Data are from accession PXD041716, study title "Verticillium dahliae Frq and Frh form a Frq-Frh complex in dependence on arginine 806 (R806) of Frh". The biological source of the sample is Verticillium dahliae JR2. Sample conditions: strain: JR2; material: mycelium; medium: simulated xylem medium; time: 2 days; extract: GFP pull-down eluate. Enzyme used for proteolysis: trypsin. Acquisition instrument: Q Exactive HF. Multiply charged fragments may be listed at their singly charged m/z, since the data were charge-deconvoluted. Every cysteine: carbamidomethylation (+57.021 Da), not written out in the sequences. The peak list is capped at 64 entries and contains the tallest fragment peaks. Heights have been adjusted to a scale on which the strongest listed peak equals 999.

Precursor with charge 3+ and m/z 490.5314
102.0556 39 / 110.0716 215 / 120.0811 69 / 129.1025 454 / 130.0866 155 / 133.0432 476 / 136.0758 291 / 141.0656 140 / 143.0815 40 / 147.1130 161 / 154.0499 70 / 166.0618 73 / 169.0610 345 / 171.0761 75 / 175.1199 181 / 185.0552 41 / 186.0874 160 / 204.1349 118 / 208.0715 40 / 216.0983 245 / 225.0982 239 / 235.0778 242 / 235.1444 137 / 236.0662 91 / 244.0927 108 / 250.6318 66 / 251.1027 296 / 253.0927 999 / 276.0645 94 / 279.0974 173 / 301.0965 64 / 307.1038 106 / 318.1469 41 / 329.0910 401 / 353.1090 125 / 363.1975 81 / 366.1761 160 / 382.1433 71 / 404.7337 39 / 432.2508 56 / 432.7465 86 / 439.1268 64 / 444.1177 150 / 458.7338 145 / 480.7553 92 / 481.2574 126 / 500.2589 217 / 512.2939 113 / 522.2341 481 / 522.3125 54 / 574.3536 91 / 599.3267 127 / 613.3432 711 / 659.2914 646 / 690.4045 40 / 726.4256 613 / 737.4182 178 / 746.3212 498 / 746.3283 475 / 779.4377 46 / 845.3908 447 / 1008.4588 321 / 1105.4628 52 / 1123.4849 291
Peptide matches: {"EGCDYVSHGCTGK": "99%"}
Modified residues: only the fixed ones | Elemental formula: C58H88N18O23S2 | Mass error: +0.9 ppm | Explained intensity: 43% | Bonds covered: 8 of 12 | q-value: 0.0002 | Species: Verticillium dahliae | Observed mass: 1468.572 Da | Order not shown by the fragments: E1-C3, G9-T11
Assigned peaks:
102.06 a1
110.07 imm(H)
129.10 y1-18
130.09 y1-17
133.04 imm(C(cam))
136.08 imm(Y)
147.11 y1
169.06 b2-18
204.13 y2
329.09 b3-18
439.13 CDY internal
444.12 b4-18
522.23 y5
659.29 y6
746.33 y7
845.39 y8
1008.46 y9
1105.46 y10-18
1123.48 y10